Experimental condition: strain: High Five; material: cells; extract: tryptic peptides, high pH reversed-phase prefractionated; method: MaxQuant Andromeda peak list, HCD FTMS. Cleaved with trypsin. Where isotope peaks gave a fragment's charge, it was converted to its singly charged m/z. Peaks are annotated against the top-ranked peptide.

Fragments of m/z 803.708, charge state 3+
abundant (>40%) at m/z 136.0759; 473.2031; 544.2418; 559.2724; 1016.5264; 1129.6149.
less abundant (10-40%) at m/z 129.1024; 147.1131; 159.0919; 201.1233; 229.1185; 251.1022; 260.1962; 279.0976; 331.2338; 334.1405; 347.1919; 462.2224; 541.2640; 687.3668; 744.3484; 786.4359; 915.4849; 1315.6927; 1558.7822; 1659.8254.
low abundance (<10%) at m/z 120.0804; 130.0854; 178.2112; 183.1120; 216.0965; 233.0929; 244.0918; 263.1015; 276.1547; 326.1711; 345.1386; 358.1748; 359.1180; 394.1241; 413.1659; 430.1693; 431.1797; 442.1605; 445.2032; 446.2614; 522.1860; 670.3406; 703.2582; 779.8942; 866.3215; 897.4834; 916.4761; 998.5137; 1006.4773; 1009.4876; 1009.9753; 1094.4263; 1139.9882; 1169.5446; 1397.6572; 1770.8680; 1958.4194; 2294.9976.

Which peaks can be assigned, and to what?
147.11 = y1 | 276.15 = y2 | 347.19 = y3 | 462.22 = y4 | 559.27 = y5 | 687.37 = y6 | 786.44 = y7 | 915.48 = y8 | 1016.53 = y9 | 1129.61 = y10 | 1315.69 = y11 | 1558.78 = y13 | 779.89 = y13^2 | 1659.83 = y14 | 1009.49 = y17^2 | 229.12 = b2 | 1094.43 = b9 | 129.10 = y1-H2O | 130.09 = y1-NH3 | 541.26 = y5-H2O | 670.34 = y6-NH3 | 998.51 = y9-H2O | 1770.87 = y15-NH3 | 1139.99 = y19-NH3^2 | 201.12 = a2 | 216.10 = int TN | 244.09 = int DQ | 251.10 = int DY-CO | 279.10 = int DY | 345.14 = int DQT | 359.12 = int DDQ | 394.12 = int DYD | 413.17 = int PN[Deamidated]AE | 473.20 = int QTNE | 522.19 = int YDDQ | 136.08 = immonium Y | 159.09 = immonium W

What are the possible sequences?
IDYDDQTNEWLTEVKPN[Deamidated]AEK (0.99)

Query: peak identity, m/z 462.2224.
The ion observed at m/z 462.2224 is y4. It represents the last 4 residues (NAEK), charge 1+.

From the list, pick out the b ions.
b2 and b9.

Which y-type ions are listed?
y1, y2, y3, y4, y5, y6, y7, y8, y9, y10, y11, y13, y14 and y17.